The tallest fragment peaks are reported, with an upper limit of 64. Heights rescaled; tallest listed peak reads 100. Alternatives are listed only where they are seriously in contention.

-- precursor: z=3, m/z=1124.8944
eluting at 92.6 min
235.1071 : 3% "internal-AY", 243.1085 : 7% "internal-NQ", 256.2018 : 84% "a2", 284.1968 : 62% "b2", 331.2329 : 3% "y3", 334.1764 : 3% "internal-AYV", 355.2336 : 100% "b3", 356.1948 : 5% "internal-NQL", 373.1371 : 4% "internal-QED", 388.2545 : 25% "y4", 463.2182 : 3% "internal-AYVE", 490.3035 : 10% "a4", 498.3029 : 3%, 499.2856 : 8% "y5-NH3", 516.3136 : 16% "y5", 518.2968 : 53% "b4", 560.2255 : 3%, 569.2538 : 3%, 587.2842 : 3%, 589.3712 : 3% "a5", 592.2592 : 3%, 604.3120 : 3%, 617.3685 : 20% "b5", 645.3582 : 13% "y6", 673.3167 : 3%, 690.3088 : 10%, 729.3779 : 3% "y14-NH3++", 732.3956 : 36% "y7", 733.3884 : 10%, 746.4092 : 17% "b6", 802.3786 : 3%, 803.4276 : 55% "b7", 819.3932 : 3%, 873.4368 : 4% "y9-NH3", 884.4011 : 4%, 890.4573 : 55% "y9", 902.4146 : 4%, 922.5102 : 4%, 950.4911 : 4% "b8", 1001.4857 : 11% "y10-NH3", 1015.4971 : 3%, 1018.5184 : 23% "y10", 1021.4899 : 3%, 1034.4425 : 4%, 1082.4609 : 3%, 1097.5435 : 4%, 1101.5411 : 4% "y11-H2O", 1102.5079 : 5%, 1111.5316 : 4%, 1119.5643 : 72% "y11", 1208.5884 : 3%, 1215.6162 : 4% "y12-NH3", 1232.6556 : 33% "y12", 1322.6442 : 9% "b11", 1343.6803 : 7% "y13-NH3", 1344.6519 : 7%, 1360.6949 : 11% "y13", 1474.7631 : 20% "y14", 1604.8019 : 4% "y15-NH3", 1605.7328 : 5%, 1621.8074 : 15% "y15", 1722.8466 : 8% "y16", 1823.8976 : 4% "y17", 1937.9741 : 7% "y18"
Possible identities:
1) (+57.02)-LLAYVEGFQEDLNTTFNQLTQSASEQGLAK (fair)

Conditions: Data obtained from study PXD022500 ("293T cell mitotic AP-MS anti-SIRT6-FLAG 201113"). Sample: Homo sapiens. Conditions of this sample: strain: HEK293T; material: cells; treatment: paclitaxel (mitotic arrest); time: mitosis; medium: DMEM with 10% fetal bovine serum; extract: anti-FLAG immunoprecipitation, in-gel digest. Proteins were cut into peptides with trypsin. Fragment spectra were generated by HCD and measured on Q Exactive HF.